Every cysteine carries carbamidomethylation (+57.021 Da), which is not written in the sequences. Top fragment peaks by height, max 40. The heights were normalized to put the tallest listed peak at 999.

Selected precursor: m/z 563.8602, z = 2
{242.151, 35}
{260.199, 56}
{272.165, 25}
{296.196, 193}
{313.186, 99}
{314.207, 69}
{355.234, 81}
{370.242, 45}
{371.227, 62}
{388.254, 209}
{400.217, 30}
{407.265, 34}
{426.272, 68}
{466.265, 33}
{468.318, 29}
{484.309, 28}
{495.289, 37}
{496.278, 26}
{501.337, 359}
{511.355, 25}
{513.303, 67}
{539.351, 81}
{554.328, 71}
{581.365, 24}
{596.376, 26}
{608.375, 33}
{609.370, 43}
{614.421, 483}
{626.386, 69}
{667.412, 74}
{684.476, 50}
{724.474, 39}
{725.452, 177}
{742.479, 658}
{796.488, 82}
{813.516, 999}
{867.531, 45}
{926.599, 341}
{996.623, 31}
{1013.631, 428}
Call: LSLAQLLQLK
Confidence in the match: fairly confident, 95%
Molecular formula: C52H95N13O14
Precursor neutral mass: 1125.706 Da
Marked peaks:
242.151	internal QL
260.199	y2+
296.196	b3-H2O+
313.186	internal LAQ
314.207	b3+
355.234	internal QLL
370.242	y3-H2O+
371.227	y3-NH3+
388.254	y3+
400.217	internal SLAQ
407.265	y7++
426.272	internal LAQL
468.318	internal LLQL
484.309	y4-NH3+
495.289	b5-H2O+
496.278	b5-NH3+
501.337	y4+
513.303	b5+
608.375	b6-H2O+
614.421	y5+
626.386	b6+
725.452	y6-NH3+
742.479	y6+
796.488	y7-NH3+
813.516	y7+
867.531	b8+
926.599	y8+
1013.631	y9+

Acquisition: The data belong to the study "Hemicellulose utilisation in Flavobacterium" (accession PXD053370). The specimen is from Flavobacterium sp. F52. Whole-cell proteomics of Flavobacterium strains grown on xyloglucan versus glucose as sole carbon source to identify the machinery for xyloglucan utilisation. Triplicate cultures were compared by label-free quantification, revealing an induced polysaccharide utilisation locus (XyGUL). Experimental condition: strain: DSM2064 (UW101); material: whole cells; medium: minimal A medium with glucose. The proteins had been digested by trypsin. Spectra were acquired on Orbitrap Fusion.